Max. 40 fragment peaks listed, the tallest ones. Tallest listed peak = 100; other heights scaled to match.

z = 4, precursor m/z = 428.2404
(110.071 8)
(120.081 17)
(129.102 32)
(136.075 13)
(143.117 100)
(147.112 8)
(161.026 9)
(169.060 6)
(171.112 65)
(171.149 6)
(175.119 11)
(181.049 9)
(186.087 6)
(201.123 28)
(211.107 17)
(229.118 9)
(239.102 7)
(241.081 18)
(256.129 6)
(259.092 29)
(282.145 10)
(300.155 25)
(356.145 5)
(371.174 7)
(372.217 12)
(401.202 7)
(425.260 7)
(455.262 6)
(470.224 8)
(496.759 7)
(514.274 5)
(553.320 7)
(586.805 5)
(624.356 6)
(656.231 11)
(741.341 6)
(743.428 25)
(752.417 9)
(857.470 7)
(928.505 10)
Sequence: AKPASVDIANPEELKK
Est. probability: 90%
PTMs: none; Formula: C75H128N20O25; Cleavages seen: 5 of 15; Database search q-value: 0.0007; Protein: (rape) hypothetical protein (DARMORV10_A08P30490.1, A0A817AQY6); Protein positions: 11-26; Measured neutral mass: 1708.932 Da
Fragment ions: 129.10 is y(1)-H2O, 147.11 is y(1), 372.22 is y(6)²⁺, 455.26 is b(5), 743.43 is y(6), 857.47 is y(7), 928.51 is y(8)

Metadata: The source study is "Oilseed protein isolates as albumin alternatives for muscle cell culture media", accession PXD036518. The proteins were cleaved with trypsin. Precursors were fragmented using HCD; instrument: Orbitrap Exploris 480.